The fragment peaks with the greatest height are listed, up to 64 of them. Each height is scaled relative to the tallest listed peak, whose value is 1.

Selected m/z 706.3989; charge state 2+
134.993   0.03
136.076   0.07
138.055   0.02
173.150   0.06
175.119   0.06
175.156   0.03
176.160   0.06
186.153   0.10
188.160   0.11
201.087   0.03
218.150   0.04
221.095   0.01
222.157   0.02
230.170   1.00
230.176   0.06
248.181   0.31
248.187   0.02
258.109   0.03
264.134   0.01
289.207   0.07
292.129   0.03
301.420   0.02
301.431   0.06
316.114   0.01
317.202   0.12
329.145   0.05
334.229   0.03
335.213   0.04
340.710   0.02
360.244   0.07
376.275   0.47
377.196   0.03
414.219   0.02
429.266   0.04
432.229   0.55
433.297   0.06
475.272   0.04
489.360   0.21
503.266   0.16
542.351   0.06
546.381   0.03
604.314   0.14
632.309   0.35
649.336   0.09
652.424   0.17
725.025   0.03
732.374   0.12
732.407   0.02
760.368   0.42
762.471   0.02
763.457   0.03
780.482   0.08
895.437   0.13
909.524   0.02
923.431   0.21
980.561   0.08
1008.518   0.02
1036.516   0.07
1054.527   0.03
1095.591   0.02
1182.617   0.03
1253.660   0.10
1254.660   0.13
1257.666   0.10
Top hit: (+229.16)-SDAEQYLK(+229.16) - 0.99
PTMs: a TMT 6/10/11-plex tag on the N-terminus and a TMT 6/10/11-plex tag on K8
Formula: C57[13C]8H104N12[15N]2O20
Precursor error: +5.1 ppm
Matched intensity: 71%
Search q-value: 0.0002
Order not fixed by the main ion series: none
Assignments: 230.17 -> whole tag | 432.23 -> b2 | 376.28 -> y1 | 760.37 -> b5 | 632.31 -> b4 | 489.36 -> y2 | 923.43 -> b6 | 652.42 -> y3 | 503.27 -> b3 | 604.31 -> a4 | 895.44 -> a6 | 732.37 -> a5 | 317.20 -> b1 | 980.56 -> y6 | 780.48 -> y4 | 289.21 -> a1 | 136.08 -> imm Y | 1036.52 -> b7 | 329.15 -> int. AEQ | 475.27 -> a3 | 258.11 -> int. EQ | 763.46 -> y4-NH3 | 201.09 -> int. AE | 292.13 -> int. QY | 1095.59 -> y7 | 414.22 -> b2-H2O | 762.47 -> y4-H2O | 909.52 -> y5 | 1008.52 -> a7 | 264.13 -> int. QY-CO | 316.11 -> int. DAE

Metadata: The sample was sourced from Mus musculus. The sample: run type: fraction series; material: hippocampus; time: 12 months of age; extract: RIPA-insoluble fraction (8 M urea, 2% SDS); tmt mix: wild type and N40K transgenic; fraction: 33. Cleaved with trypsin. Instrument and fragmentation method: Q Exactive HF, HCD.